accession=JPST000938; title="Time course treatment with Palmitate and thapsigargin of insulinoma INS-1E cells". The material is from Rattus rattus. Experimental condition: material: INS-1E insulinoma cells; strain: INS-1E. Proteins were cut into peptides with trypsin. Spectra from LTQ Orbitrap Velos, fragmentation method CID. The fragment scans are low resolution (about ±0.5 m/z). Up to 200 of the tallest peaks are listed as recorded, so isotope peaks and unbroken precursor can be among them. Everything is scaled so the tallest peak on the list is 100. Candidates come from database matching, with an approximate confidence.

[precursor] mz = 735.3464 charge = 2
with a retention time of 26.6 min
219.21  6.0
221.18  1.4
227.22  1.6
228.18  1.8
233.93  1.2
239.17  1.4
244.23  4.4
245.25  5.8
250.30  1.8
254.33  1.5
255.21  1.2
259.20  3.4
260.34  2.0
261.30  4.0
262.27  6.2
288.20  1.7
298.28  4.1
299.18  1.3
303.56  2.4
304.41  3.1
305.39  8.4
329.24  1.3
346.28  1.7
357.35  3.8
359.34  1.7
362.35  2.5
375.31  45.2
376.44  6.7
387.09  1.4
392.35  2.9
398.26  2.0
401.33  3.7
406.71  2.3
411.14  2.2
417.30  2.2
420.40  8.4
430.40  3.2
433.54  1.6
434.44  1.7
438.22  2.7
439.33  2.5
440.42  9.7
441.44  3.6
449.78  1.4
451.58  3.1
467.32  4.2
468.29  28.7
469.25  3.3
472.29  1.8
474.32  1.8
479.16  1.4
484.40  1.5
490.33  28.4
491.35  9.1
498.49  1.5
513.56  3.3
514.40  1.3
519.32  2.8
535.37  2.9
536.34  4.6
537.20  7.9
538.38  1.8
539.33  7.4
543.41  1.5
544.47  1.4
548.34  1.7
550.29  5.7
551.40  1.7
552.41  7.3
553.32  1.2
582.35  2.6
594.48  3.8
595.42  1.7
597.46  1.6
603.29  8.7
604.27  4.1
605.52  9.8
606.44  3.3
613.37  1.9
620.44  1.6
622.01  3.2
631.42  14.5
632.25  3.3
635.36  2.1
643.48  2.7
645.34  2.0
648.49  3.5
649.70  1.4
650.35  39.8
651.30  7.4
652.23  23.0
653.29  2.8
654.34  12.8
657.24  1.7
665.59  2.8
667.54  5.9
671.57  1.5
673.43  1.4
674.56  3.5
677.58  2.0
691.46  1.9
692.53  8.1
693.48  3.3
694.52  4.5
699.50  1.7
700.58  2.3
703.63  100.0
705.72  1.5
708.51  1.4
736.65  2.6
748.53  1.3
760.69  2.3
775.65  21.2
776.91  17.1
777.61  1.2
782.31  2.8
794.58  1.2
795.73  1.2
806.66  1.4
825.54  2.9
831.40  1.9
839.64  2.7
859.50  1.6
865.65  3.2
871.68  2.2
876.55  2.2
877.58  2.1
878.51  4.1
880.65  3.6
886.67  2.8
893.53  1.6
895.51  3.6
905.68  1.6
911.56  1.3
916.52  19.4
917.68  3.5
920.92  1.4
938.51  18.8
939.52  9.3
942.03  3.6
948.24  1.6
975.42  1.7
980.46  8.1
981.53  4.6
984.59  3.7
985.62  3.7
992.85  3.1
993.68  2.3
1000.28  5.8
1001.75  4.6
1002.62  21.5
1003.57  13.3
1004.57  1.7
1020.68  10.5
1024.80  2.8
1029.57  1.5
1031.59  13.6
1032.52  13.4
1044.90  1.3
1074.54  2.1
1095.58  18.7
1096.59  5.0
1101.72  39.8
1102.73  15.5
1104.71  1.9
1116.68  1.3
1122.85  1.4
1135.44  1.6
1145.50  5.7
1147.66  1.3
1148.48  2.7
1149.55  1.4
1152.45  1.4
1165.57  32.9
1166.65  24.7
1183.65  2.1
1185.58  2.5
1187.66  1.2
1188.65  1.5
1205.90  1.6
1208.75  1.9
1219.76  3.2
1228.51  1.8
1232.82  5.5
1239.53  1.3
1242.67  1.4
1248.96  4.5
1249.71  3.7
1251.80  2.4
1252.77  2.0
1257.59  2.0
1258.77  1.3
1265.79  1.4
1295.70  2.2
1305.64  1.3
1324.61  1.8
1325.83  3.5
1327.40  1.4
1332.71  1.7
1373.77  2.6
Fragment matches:
y2-H2O 244.23
y2 262.27
y3 375.31
y3 13C 376.44
y7^2 420.40
a1 440.42
b1 468.29
b1 13C 469.25
y4 490.33
y4 13C 491.35
a2 603.29
y5 605.52
y5 13C 606.44
b2 631.42
b2 13C 632.25
y6 692.53
y6 13C 693.48
b5 980.46
b5 13C 981.53
y8 1002.62
y8 13C 1003.57
b6 1095.58
b6 13C 1096.59
b8 1295.70
Top candidate: [iTRAQ8plex]-YYM[Oxidation]SDDISR
Match confidence: very high, 99%
Modified residues: an iTRAQ 8-plex tag on the N-terminus and oxidation on M3
Calculated mass: 1468.6811 Da
Share of listed intensity explained: 25%
Backbone bonds with an ion: 8 of 8
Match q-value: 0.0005
Source protein: Transcriptional regulator ATRX (Atrx, A0A8I6GFB1)
Location: 202-210
Residues whose order the peaks leave open: none